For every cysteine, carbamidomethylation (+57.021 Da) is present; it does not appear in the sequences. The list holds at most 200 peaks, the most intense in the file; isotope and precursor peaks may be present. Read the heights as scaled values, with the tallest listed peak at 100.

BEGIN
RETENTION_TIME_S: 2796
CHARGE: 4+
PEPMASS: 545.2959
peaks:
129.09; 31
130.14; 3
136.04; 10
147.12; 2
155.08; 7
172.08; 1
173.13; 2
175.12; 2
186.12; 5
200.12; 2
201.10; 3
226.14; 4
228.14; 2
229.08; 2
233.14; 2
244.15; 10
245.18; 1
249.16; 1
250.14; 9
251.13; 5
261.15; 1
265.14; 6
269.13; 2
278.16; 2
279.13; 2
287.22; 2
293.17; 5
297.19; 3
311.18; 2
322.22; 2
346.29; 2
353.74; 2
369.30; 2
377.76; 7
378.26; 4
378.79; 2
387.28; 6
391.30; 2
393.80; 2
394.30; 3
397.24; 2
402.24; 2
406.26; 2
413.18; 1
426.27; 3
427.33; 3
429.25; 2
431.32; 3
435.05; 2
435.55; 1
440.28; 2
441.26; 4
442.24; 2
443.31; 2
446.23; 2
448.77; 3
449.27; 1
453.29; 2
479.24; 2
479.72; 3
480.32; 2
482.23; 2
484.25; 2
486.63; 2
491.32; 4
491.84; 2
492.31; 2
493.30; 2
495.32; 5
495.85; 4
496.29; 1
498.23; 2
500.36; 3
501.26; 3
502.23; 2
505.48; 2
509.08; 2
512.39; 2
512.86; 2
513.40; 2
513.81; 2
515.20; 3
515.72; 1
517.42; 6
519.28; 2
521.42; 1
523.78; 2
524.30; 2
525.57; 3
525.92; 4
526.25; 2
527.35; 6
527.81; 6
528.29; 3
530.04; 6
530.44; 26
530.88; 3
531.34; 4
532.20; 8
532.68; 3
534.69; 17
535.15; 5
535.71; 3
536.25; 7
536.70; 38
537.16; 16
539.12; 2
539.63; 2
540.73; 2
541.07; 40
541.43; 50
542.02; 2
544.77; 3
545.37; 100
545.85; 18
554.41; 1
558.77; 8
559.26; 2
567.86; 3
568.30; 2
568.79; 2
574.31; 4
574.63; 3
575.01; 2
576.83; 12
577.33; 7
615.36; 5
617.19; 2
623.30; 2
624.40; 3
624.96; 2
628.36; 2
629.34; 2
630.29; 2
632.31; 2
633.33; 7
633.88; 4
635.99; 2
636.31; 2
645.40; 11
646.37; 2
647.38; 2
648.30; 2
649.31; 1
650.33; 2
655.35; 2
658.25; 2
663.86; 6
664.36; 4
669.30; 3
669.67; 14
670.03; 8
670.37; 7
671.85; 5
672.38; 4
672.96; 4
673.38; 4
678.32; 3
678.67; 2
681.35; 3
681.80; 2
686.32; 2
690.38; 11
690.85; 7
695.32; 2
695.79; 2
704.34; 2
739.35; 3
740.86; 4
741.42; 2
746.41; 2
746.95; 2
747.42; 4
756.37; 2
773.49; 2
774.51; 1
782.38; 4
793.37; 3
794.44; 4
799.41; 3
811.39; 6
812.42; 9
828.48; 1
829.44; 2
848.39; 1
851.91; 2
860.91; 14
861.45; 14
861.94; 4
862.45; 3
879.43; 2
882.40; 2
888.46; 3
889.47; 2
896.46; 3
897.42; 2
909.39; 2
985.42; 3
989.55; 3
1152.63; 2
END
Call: (carb)-KTGKPMINLYTDKDTGKPK
How sure: 40%
Other contenders: K(carb)TGKPMINLYTDKDTGKPK, probability 35%; KTGK(carb)PMINLYTDKDTGKPK, probability 5%
Protein: TATA-binding protein-associated factor 2N (TAF15, Q92804)
Protein positions: 265-283
Marked peaks, assuming the first: 147.12 (y1) | 244.15 (y2) | 530.44 (y5) | 645.40 (y6) | 773.49 (y7) | 387.28 (y7^2+) | 989.55 (y9) | 495.32 (y9^2+) | 1152.63 (y10) | 576.83 (y10^2+) | 633.33 (y11^2+) | 690.38 (y12^2+) | 812.42 (y14^2+) | 860.91 (y15^2+) | 670.03 (y18^3+) | 172.08 (b1) | 686.32 (b6) | 799.41 (b7) | 129.09 (y1-H2O) | 226.14 (y2-H2O) | 441.26 (b4-NH3) | 527.35 (a5) | 541.07 (precursor-H2O^4+) | 136.04 (immonium Y) | 646.37 (y6 isotope)

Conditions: Sample: Homo sapiens. Proteolysis was carried out with trypsin. Acquisition details: instrument Orbitrap Fusion Lumos, fragmentation HCD. Expect fragment mass errors of up to 0.5 m/z.